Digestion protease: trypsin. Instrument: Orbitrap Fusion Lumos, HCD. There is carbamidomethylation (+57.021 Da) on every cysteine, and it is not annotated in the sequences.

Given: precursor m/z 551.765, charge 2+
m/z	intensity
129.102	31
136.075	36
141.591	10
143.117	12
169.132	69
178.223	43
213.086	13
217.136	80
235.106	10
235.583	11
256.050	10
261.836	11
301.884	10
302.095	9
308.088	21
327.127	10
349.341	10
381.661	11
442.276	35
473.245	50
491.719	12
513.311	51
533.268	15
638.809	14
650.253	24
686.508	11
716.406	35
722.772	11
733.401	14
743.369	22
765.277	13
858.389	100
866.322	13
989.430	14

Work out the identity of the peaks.
a2 = 217.136, int(DDA) = 302.095, y4 = 442.276, y5 = 513.311, y7 = 743.369, y8 = 858.389, y9 = 989.430

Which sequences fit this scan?
1) LMDDDAPLGR (near certain, 99%)

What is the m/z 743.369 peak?
m/z 743.369 is labelled y7, which refers to the last 7 residues (DDAPLGR), charge 1+.

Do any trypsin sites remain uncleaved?
There are none.